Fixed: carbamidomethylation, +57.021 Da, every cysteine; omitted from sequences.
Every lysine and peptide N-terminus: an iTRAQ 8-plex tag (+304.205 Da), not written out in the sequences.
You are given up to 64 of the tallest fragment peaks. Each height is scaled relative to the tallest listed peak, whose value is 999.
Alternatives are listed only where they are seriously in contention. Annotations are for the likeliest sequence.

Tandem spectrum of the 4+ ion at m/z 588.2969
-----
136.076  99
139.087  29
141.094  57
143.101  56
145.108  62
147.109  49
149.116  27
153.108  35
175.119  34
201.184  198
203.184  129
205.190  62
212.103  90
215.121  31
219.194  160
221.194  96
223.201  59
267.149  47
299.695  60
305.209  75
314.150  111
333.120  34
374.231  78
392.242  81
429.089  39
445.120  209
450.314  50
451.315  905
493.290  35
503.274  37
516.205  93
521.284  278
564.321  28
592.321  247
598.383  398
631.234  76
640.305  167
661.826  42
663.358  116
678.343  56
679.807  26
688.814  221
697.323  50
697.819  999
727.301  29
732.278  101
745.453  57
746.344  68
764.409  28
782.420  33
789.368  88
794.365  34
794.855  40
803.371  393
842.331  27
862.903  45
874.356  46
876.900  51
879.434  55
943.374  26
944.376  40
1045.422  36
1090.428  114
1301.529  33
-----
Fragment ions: 451.315 y1+ +K, 598.383 y2+ +F, 299.695 y2++, 745.453 y3+ +F, 392.242 b1+ +S, 521.284 b2+ +E, 592.321 b3+ +A, 663.358 b4+ +A, 764.409 b5+ +T, 879.434 b6+ +D, 640.305 b9++ +RED, 697.819 b10++ +D, 746.344 b11++ +P, 803.371 b12++ +N, 876.900 b13++ +F, 503.274 b2-H2O+, 688.814 b10-H2O++, 794.365 b12-H2O++, 794.855 b12-NH3++, 493.290 a2+, 564.321 a3+, 212.103 int PN, 516.205 int DRED, 305.209 intact tag
Suggested sequence: SEAATDREDDPNFFK (prob. 0.99)
Mods: only the fixed ones
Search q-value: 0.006
Neutral mass: 2349.158 Da
Residues whose order the peaks leave open: R7-D9

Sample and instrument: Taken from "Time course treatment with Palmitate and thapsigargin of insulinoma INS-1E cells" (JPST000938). Taxon: Rattus rattus. Sample conditions: material: INS-1E insulinoma cells; strain: INS-1E. Digestion: trypsin. The instrument was LTQ Orbitrap Velos, and the fragmentation method was HCD.